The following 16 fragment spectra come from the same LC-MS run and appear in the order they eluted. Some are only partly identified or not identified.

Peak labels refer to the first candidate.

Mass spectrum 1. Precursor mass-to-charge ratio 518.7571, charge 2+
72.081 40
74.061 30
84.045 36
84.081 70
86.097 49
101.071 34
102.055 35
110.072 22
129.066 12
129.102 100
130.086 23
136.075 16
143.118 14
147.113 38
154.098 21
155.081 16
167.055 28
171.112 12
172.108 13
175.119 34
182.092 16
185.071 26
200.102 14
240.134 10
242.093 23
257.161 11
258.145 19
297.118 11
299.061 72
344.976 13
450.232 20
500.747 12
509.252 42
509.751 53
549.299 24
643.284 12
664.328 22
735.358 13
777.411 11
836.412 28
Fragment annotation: 175.119 [y1 +R]; 450.232 [y4 +STS]; 549.299 [y5 +V]; 664.328 [y6 +D]; 735.358 [y7 +A]; 836.412 [y8 +T]; 200.102 [b2 +QA]; 182.092 [b2-H2O]; 101.071 [a1]; 172.108 [a2]; 509.252 [prec-H2O^2]; 509.751 [prec-NH3^2]; 72.081 [imm V]; 74.061 [imm T]; 84.045 [imm Q-NH3]
Ranked matches:
#1 QATADVSTSR via the M+1 peak | 0.99

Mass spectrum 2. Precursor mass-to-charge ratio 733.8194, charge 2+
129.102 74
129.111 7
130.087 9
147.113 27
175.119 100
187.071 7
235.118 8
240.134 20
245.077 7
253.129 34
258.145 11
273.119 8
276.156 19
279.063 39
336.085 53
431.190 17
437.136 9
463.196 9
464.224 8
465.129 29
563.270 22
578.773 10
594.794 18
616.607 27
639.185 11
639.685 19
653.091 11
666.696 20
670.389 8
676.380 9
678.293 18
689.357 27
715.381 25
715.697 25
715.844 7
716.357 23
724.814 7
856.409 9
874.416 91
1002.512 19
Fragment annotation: 147.113 [y1 +K]; 276.156 [y2 +E]; 563.270 [y5 +ASE]; 678.293 [y6 +D]; 874.416 [y8 +PV]; 1002.512 [y9 +K]; 594.794 [y11^2 +GE]; 279.063 [b2 +M[Dioxidation]D]; 336.085 [b3 +G]; 465.129 [b4 +E]; 129.102 [y1-H2O]; 130.087 [y1-NH3]; 258.145 [y2-H2O]; 856.409 [y8-H2O]; 437.136 [a4]; 724.814 [prec-H2O^2]; 187.071 [internal-GE]
Ranked matches:
#1 M[Dioxidation]DGEKPVDASEEK | 0.90

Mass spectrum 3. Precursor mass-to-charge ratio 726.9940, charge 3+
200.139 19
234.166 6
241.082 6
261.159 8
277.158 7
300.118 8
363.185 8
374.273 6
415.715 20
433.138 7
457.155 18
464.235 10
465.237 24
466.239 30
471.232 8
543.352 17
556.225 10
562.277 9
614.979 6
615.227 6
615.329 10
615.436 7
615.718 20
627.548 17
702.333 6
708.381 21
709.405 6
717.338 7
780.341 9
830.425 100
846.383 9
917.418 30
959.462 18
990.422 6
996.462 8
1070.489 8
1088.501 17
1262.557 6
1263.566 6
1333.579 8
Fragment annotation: 374.273 [y3 +VKK]; 830.425 [y7]; 415.715 [y7^2]; 959.462 [y8 +E]; 1088.501 [y9 +E]; 1262.557 [y10 +C[Propionamide]]; 1333.579 [y11 +A]; 990.422 [y17^2]; 200.139 [b2 +AK]; 717.338 [b7]; 846.383 [b8 +E]; 917.418 [b9 +A]; 471.232 [y8-H2O^2]; 1070.489 [y9-H2O]; 433.138 [internal-C[Propionamide]EE]; 457.155 [internal-PEDD]; 556.225 [internal-PEDDV]; 1263.566 [y10 isotope]
Ranked matches:
#1 AKTEESAEAC[Propionamide]EEPEDDVKK | 0.40

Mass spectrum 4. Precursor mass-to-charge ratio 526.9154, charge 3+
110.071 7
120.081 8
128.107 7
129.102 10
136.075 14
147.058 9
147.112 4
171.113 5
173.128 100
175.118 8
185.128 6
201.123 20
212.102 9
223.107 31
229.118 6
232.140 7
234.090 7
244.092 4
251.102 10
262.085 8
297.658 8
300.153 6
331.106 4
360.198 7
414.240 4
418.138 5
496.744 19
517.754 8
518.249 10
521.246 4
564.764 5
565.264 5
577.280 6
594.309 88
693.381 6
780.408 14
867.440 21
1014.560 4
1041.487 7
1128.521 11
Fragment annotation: 175.118 [y1 +R]; 232.140 [y2 +G]; 360.198 [y3 +Q]; 594.309 [y5 +PH]; 297.658 [y5^2]; 693.381 [y6 +V]; 780.408 [y7 +S]; 867.440 [y8 +S]; 1041.487 [y9 +C[Propionamide]]; 521.246 [y9^2]; 1128.521 [y10 +S]; 564.764 [y10^2]; 201.123 [b2 +SI]; 577.280 [y5-NH3]; 173.128 [a2]; 223.107 [internal-SY-CO]; 234.090 [internal-SC[Propionamide]-CO]; 251.102 [internal-SY]; 262.085 [internal-SC[Propionamide]]; 110.071 [imm H]; 136.075 [imm Y]; 565.264 [y10^2 isotope]
Ranked matches:
#1 SISYSC[Propionamide]SSVPHQGR | 0.90

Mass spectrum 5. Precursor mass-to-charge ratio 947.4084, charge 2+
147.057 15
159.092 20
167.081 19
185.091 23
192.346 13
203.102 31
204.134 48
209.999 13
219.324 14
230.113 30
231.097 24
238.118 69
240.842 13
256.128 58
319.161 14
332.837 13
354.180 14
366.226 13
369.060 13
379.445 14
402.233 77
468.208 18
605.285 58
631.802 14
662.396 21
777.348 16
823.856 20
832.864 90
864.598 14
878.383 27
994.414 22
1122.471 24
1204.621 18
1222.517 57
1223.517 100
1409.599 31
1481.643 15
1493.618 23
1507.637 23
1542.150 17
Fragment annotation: 204.134 [y2 +GK]; 319.161 [y3 +N[Deamidated]]; 605.285 [y6 +TNA]; 878.383 [y9 +TGD]; 1222.517 [y12 +TQD]; 231.097 [b2 +TE]; 823.856 [y16-NH3^2]; 468.208 [b5-H2O]; 203.102 [a2]; 238.118 [internal-PSA-H2O]; 256.128 [internal-PSA]; 159.092 [imm W]
Ranked matches:
#1 TEPSAWTQDTGDTNAN[Deamidated]GK | 0.90

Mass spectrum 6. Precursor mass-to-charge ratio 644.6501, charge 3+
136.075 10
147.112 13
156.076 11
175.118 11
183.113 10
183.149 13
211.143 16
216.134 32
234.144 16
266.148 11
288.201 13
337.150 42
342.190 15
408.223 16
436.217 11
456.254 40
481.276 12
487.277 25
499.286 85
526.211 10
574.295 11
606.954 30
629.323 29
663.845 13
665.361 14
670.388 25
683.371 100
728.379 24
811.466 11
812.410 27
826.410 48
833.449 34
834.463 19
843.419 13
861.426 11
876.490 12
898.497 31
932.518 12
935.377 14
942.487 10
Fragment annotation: 147.112 [y1 +K]; 234.144 [y2 +S]; 499.286 [y5 +PPA]; 683.371 [y7 +PS]; 342.190 [y7^2]; 811.466 [y8 +K]; 898.497 [y9 +S]; 663.845 [y13^2]; 606.954 [y17^3]; 211.143 [b2 +LP]; 935.377 [b8]; 216.134 [y2-H2O]; 481.276 [y5-H2O]; 665.361 [y7-H2O]; 812.410 [y16-H3PO4^2]; 183.149 [a2]; 266.148 [internal-PPA]
Ranked matches:
#1 LPS[Phospho]VEEAEVSKPSPPASK | 0.95

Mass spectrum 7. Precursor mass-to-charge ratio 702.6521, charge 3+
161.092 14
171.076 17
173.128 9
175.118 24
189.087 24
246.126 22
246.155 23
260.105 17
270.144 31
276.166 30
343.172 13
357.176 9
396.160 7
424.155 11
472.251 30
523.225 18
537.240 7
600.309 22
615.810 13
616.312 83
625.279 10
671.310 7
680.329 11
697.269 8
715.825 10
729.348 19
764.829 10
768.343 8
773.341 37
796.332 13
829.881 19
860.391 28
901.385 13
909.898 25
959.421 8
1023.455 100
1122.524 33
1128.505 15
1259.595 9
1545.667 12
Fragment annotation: 175.118 [y1 +R]; 246.155 [y2 +A]; 472.251 [y4 +PE]; 600.309 [y5 +Q]; 729.348 [y6 +E]; 860.391 [y7 +M]; 1023.455 [y8 +Y]; 1122.524 [y9 +V]; 715.825 [y12^2 +GNH]; 1545.667 [y13 +N[Deamidated]]; 773.341 [y13^2]; 829.881 [y14^2 +I]; 909.898 [y15^2 +C[Carbamidomethyl]]; 959.421 [y16^2 +V]; 189.087 [b2 +ST]; 764.829 [y13-NH3^2]; 901.385 [y15-NH3^2]; 171.076 [b2-H2O]; 270.144 [b3-H2O]; 161.092 [a2]; 260.105 [internal-VC[Carbamidomethyl]]; 424.155 [internal-YME]
Ranked matches:
#1 STVC[Carbamidomethyl]IN[Deamidated]GNHVYMEQPEAR | 0.98

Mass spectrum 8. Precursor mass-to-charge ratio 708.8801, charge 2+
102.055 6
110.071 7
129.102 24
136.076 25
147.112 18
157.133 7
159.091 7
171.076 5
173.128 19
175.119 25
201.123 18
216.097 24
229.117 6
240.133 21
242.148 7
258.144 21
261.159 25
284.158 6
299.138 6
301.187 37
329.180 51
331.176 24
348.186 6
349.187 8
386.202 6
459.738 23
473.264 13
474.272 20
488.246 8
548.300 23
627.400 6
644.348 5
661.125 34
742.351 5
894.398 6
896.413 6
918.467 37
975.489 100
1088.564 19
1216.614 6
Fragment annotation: 147.112 [y1 +K]; 348.186 [y3 +NS]; 548.300 [y5 +SL]; 918.467 [y8 +PC[Propionamide]V]; 459.738 [y8^2]; 975.489 [y9 +G]; 488.246 [y9^2]; 1088.564 [y10 +I]; 201.123 [b2 +IS]; 258.144 [b3 +G]; 329.180 [b4 +A]; 129.102 [y1-H2O]; 240.133 [b3-H2O]; 173.128 [a2]; 301.187 [a4]; 216.097 [internal-SGA]; 242.148 [internal-GAI]
Ranked matches:
#1 ISGAIGPC[Propionamide]VSLNSK | 0.70

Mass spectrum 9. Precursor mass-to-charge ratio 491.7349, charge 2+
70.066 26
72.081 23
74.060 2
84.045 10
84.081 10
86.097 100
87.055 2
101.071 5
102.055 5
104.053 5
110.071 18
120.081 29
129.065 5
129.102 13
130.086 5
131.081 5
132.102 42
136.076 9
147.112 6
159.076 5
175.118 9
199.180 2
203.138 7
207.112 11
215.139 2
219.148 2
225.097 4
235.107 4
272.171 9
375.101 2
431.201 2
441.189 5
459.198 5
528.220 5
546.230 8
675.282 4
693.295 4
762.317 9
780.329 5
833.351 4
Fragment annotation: 132.102 [y1 +L]; 203.138 [y2 +A]; 235.107 [b2 +SF]; 459.198 [b4 +SH]; 546.230 [b5 +S]; 693.295 [b6 +F]; 780.329 [b7 +S]; 441.189 [b4-H2O]; 528.220 [b5-H2O]; 675.282 [b6-H2O]; 762.317 [b7-H2O]; 833.351 [b8-H2O]; 207.112 [a2]; 431.201 [a4]; 131.081 [internal-SA-CO]; 159.076 [internal-SA]; 225.097 [internal-SH]; 86.097 [imm L/I]; 110.071 [imm H]; 120.081 [imm F]
Ranked matches:
#1 SFSHSFSAL | 0.99

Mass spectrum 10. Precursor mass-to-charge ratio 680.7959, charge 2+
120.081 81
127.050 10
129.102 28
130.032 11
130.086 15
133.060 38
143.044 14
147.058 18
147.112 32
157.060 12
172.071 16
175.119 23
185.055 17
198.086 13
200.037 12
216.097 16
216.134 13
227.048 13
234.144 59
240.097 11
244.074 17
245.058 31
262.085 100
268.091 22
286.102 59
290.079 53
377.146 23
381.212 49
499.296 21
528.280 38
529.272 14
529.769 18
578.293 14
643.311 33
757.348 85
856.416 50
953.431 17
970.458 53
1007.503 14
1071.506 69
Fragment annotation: no ion series assigned
Ranked matches: no confident match

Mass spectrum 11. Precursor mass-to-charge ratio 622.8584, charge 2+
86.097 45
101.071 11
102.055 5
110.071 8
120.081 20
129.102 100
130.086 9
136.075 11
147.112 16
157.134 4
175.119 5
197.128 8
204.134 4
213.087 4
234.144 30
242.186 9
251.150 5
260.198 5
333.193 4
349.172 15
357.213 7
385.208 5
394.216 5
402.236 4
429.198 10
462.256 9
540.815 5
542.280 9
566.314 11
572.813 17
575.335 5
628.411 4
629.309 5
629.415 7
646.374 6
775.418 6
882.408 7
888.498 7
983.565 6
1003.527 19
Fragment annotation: 147.112 [y1 +K]; 234.144 [y2 +S]; 349.172 [y3 +N[Deamidated]]; 462.256 [y4 +L]; 575.335 [y5 +L]; 646.374 [y6 +A]; 775.418 [y7 +E]; 888.498 [y8 +L]; 1003.527 [y9 +D]; 566.314 [y10^2 +K]; 242.186 [b2 +LK]; 357.213 [b3 +D]; 129.102 [y1-H2O]; 130.086 [y1-NH3]; 429.198 [internal-DLEA]; 86.097 [imm L/I]; 102.055 [imm E]
Ranked matches:
#1 LKDLEALLN[Deamidated]SK | 0.99

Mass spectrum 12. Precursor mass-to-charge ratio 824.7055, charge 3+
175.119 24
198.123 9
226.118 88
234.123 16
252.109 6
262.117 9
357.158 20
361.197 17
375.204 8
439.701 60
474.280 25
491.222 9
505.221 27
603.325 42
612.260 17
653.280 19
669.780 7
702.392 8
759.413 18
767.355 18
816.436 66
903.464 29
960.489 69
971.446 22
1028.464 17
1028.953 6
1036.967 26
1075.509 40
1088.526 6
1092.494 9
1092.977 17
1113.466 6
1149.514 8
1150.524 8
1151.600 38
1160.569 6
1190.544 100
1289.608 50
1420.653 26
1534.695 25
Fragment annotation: 175.119 [y1 +R]; 361.197 [y2 +W]; 474.280 [y3 +I]; 603.325 [y4 +E]; 702.392 [y5 +V]; 759.413 [y6 +G]; 816.436 [y7 +G]; 903.464 [y8 +S]; 960.489 [y9 +G]; 1075.509 [y10 +D]; 1190.544 [y11 +D]; 1289.608 [y12 +V]; 1420.653 [y13 +M]; 1534.695 [y14 +N]; 971.446 [y18^2]; 1036.967 [y19^2 +M]; 198.123 [internal-PQ-CO]; 226.118 [internal-PQ]; 252.109 [internal-HN]; 357.158 [internal-PQM]
Ranked matches:
#1 SSPQMAAQHNMVDDGSGGVEIWR | 0.99

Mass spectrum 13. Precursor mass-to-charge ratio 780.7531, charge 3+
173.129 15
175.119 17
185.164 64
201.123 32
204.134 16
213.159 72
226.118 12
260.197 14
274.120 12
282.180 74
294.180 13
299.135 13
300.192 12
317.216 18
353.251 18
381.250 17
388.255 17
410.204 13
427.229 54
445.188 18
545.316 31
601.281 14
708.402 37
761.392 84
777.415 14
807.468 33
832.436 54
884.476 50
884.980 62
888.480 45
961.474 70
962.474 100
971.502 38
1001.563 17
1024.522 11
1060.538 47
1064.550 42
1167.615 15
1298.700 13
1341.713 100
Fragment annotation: 204.134 [y2 +GK]; 317.216 [y3 +L]; 388.255 [y4 +A]; 761.392 [y8]; 832.436 [y9 +A]; 961.474 [y10 +E]; 1060.538 [y11 +V]; 1341.713 [y14 +PAI]; 884.476 [y18^2]; 971.502 [y19^2 +C[Propionamide]]; 1064.550 [y21^2 +SV]; 213.159 [b2 +VL]; 300.192 [b3 +S]; 1167.615 [b11]; 962.474 [y19-H2O^2]; 282.180 [b3-H2O]; 381.250 [b4-H2O]; 185.164 [a2]; 173.129 [internal-LS-CO]; 201.123 [internal-LS]; 274.120 [internal-VC[Propionamide]]; 299.135 [internal-PSN]; 427.229 [internal-PSNK]; 884.980 [y18^2 isotope]
Ranked matches:
#1 VLSVC[Propionamide]PSNKPAIVEAGGMQALGK | 0.90

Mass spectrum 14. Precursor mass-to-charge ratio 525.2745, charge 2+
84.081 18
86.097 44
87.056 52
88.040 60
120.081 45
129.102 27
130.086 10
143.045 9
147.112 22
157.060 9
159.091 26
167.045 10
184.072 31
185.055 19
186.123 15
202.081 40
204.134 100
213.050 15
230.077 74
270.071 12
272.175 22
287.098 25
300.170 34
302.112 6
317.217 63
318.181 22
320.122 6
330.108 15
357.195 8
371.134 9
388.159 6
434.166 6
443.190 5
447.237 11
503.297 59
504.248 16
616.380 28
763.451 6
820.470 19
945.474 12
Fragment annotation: 147.112 [y1 +K]; 204.134 [y2 +G]; 317.217 [y3 +I]; 503.297 [y4 +W]; 616.380 [y5 +I]; 763.451 [y6 +F]; 820.470 [y7 +G]; 230.077 [b2 +NN[Deamidated]]; 287.098 [b3 +G]; 434.166 [b4 +F]; 129.102 [y1-H2O]; 130.086 [y1-NH3]; 186.123 [y2-H2O]; 213.050 [b2-NH3]; 270.071 [b3-NH3]; 87.056 [a1]; 202.081 [a2]; 272.175 [internal-IW-CO]; 300.170 [internal-IW]; 318.181 [internal-GFI]; 320.122 [internal-N[Deamidated]GF]; 447.237 [internal-FIW]; 84.081 [imm K-NH3]; 86.097 [imm L/I]; 120.081 [imm F]; 159.091 [imm W]
Ranked matches:
#1 NN[Deamidated]GFIWIGK | 0.65
#2 N[Deamidated]NGFIWIGK | 0.30
The fragments leave the site open.

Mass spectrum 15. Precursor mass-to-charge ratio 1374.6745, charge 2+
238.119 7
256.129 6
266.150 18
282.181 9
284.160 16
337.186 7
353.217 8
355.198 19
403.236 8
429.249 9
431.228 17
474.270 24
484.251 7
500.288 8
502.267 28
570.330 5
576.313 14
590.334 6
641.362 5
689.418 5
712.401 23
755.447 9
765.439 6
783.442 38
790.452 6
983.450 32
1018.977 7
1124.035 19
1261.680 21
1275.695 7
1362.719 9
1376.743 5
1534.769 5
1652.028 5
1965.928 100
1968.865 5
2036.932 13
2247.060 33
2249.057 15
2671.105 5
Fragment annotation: 576.313 [y5]; 790.452 [y7 +TL]; 1261.680 [y12]; 1362.719 [y13 +T]; 1534.769 [y15 +GD]; 1965.928 [y18 +PC[Propionamide]C[Carbamidomethyl]]; 983.450 [y18^2]; 2036.932 [y19 +A]; 1018.977 [y19^2]; 2247.060 [y21 +PL]; 1124.035 [y21^2]; 256.129 [b3 +APS]; 355.198 [b4 +V]; 502.267 [b5 +F]; 712.401 [b7 +PL]; 783.442 [b8 +A]; 238.119 [b3-H2O]; 337.186 [b4-H2O]; 484.251 [b5-H2O]; 765.439 [b8-H2O]; 474.270 [a5]; 755.447 [a8]; 266.150 [internal-PSV-H2O]; 282.181 [internal-PLA]; 284.160 [internal-PSV]; 429.249 [internal-FPLA]; 431.228 [internal-PSVF]; 641.362 [internal-PSVFPL]
Ranked matches:
#1 APSVFPLAPC[Propionamide]C[Carbamidomethyl]GDTPSSTVTLGC[Carbamidomethyl]LVK | 0.40

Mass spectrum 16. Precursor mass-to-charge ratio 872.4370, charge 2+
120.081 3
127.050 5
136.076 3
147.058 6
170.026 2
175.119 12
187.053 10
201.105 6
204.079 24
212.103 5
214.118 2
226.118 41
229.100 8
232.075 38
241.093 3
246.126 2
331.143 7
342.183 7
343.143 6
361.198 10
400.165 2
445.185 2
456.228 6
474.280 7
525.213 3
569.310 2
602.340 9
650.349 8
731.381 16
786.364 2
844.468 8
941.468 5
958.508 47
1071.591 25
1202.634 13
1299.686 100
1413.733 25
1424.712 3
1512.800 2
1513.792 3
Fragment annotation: 175.119 [y1 +R]; 361.198 [y2 +W]; 474.280 [y3 +L]; 602.340 [y4 +Q]; 731.381 [y5 +E]; 844.468 [y6 +I]; 958.508 [y7 +N]; 1071.591 [y8 +I]; 1202.634 [y9 +M]; 1299.686 [y10 +P]; 650.349 [y10^2]; 1413.733 [y11 +N]; 1512.800 [y12 +V]; 232.075 [b2 +GC[Propionamide]]; 331.143 [b3 +V]; 445.185 [b4 +N]; 786.364 [b7 +PMI]; 525.213 [b5-NH3]; 204.079 [a2]; 201.105 [internal-PM-CO]; 212.103 [internal-NP]; 214.118 [internal-VN]; 229.100 [internal-PM]; 342.183 [internal-PMI]; 343.143 [internal-NPM]; 456.228 [internal-NPMI]; 569.310 [internal-PMINI]; 1513.792 [y12 isotope]
Ranked matches:
#1 GC[Propionamide]VNPMINIEQLWR | 0.75

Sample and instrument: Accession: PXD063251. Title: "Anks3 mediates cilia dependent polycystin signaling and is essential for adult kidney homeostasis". Taxon: Mus musculus. The study asks how Anks3 mediates cilia-dependent polycystin signaling in the kidney. Anks3 was immunoprecipitated from primary kidney cell cultures of an inducible Pkd1 conditional mouse line, with (Pkd1 knockout) or without (wild type) in vitro doxycycline induction, three mice each. The Anks3 interactors and phosphorylation changes were compared by label-free proteomics. Conditions of this sample: strain: Pkd1 flox/flox; Pax8rtTA; TetOCre; material: primary kidney cell culture; extract: anti-Anks3 immunoprecipitate, 75 kDa gel band. Proteolysis was carried out with trypsin. Spectra were acquired on Q Exactive Plus.